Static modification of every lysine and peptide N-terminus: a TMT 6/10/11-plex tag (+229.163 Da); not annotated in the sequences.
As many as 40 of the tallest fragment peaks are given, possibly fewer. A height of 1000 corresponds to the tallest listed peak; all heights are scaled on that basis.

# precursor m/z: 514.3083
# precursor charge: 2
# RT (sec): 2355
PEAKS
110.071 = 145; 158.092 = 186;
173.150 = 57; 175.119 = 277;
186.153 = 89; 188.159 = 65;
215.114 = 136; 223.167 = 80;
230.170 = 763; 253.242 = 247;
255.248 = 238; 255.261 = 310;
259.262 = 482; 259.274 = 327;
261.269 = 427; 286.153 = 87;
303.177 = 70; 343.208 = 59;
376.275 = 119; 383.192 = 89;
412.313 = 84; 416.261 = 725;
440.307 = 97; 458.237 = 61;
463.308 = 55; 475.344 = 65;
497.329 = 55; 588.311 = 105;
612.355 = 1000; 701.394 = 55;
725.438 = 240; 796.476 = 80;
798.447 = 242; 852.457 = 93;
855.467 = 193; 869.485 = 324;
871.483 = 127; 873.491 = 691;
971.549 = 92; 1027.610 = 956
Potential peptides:
- PIGDIAGR, probability 99%
Modified residues: only the fixed ones; Explained intensity: 51%; Protein: Seed biotin-containing protein SBP65 (KIW84_057599, A0A9D4X1H4); Residues: 63-70; Residues the ladder does not order: none
Assignments: y1-NH3 = 158.092, y1 = 175.119, y2-NH3 = 215.114, cleaved tag = 230.170, y3-NH3 = 286.153, y3 = 303.177, a2 = 412.313, y4 = 416.261, b2 = 440.307, b3 = 497.329, y6 = 588.311, b4 = 612.355, y7 = 701.394, b5 = 725.438, b6 = 796.476, prec = 1027.610

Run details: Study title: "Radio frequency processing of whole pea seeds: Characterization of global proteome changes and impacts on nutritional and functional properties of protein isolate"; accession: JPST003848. The specimen is from Lathyrus oleraceus subsp. oleraceus. Sample conditions: material: seed protein isolate. The sample was digested using trypsin. MS/MS acquired on Q Exactive.